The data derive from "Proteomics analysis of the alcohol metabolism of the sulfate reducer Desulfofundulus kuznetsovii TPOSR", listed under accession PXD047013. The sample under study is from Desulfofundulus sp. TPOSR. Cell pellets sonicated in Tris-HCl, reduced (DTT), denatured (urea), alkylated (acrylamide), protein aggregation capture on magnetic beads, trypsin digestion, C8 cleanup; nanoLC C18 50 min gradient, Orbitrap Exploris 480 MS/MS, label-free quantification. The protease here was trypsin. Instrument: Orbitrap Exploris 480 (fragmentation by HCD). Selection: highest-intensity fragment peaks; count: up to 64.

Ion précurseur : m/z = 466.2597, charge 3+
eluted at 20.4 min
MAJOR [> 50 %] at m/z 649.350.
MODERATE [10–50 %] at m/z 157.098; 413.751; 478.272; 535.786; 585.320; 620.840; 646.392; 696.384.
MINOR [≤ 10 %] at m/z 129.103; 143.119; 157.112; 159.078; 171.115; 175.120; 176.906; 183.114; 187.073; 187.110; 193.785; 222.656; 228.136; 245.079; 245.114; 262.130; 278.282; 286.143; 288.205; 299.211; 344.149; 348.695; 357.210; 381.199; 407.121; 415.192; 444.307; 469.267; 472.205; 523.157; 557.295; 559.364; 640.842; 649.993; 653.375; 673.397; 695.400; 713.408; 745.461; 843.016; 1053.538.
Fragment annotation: [(175.12, "y1"), (288.21, "y2"), (444.31, "y3"), (222.66, "y3(2+)"), (713.41, "y6"), (357.21, "y6(2+)"), (413.75, "y7(2+)"), (478.27, "y8(2+)"), (535.79, "y9(2+)"), (585.32, "y10(2+)"), (620.84, "y11(2+)"), (649.35, "y12(2+)"), (157.10, "b2"), (228.14, "b3"), (695.40, "y6-H2O"), (696.38, "y6-NH3"), (348.70, "y6-NH3(2+)"), (469.27, "y8-H2O(2+)"), (1053.54, "y9-NH3"), (640.84, "y12-NH3(2+)"), (129.10, "a2"), (143.12, "int AV-CO"), (171.12, "int AV"), (245.08, "int DE"), (286.14, "int AVD"), (344.15, "int VDE")]
Shortlist:
1. VGAVDELPGDRLR | 99%
Chemical formula: C59H101N19O20 | Precursor error: +7.3 ppm